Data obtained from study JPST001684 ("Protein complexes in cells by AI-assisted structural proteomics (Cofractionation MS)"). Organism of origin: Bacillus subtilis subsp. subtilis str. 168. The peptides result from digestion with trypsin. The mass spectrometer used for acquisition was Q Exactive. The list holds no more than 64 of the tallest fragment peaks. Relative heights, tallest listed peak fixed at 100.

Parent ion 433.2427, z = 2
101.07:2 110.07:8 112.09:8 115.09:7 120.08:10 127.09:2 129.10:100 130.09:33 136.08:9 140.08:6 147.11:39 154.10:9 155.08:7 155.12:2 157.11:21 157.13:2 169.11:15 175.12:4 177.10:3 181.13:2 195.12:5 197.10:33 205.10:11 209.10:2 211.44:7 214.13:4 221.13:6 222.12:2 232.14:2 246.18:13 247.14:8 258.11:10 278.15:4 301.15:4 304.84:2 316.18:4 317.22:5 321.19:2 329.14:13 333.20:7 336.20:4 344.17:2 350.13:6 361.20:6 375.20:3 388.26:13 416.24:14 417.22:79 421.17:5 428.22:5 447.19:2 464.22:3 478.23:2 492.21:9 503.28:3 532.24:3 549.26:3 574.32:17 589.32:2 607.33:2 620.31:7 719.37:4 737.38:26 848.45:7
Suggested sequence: KYADAAVK - 99%
Elemental formula: C39H64N10O12 | Precursor error: +0.4 ppm | Explained intensity: 47% | Backbone bonds with an ion: 7 of 7 | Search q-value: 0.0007 | From protein: Uncharacterized protein YccF (yccF, O34478) | Residues: 203-210 | Organism: Bacillus subtilis | Precursor neutral mass: 864.471 Da
Ion assignments:
101.07 2 ?
110.07 8 ?
112.09 8 ?
115.09 7 ?
120.08 10 ?
127.09 2 ?
129.10 100 y1-H2O
130.09 33 y1-NH3
136.08 9 Imm-Y
140.08 6 ?
147.11 39 y1
154.10 9 ?
155.08 7 ?
155.12 2 ?
157.11 21 ?
157.13 2 ?
169.11 15 ?
175.12 4 ?
177.10 3 ?
181.13 2 ?
195.12 5 ?
197.10 33 ?
205.10 11 ?
209.10 2 ?
211.44 7 ?
214.13 4 ?
221.13 6 ?
222.12 2 ?
232.14 2 ?
246.18 13 y2
247.14 8 ?
258.11 10 internal ADA
278.15 4 ?
301.15 4 ?
304.84 2 ?
316.18 4 ?
317.22 5 y3
321.19 2 ?
329.14 13 internal ADAA
333.20 7 ?
336.20 4 ?
344.17 2 ?
350.13 6 internal YAD
361.20 6 ?
375.20 3 ?
388.26 13 y4
416.24 14 ?
417.22 79 ?
421.17 5 internal YADA
428.22 5 ?
447.19 2 ?
464.22 3 ?
478.23 2 b4
492.21 9 ?
503.28 3 y5
532.24 3 b5-NH3
549.26 3 b5
574.32 17 y6
589.32 2 ?
607.33 2 ?
620.31 7 b6
719.37 4 b7
737.38 26 y7
848.45 7 ?